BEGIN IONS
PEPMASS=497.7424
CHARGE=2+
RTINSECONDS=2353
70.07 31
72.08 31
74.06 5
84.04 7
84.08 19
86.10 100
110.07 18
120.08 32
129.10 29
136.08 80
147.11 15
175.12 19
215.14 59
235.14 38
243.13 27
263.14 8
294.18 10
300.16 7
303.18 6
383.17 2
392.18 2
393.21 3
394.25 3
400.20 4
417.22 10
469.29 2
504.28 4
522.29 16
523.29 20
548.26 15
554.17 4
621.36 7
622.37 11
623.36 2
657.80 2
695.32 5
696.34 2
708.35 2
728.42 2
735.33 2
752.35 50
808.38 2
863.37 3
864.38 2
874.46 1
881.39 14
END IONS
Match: LEGFMNQR (prob. 0.99)
Modifications: none | Share of listed intensity explained: 48% | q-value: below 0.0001 | Species: Mus musculus | Precursor neutral mass: 993.470 Da | Residues the ladder does not order: none
Fragment matches: 84.04 = E-H2O immonium | 86.10 = L/I immonium | 120.08 = F immonium | 175.12 = y1 | 215.14 = a2 | 243.13 = b2 | 300.16 = b3 | 303.18 = y2 | 400.20 = y3-NH3 | 417.22 = y3 | 548.26 = y4 | 695.32 = y5 | 735.33 = y6-NH3 | 752.35 = y6 | 881.39 = y7

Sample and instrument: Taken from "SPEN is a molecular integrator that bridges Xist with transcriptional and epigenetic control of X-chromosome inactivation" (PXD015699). Sample from Mus musculus. Recorded for this sample: material: nuclear extract; extract: GFP-trap immunoprecipitate. Enzyme used for proteolysis: trypsin. Tandem mass spectra were obtained on Q Exactive HF-X by means of HCD fragmentation.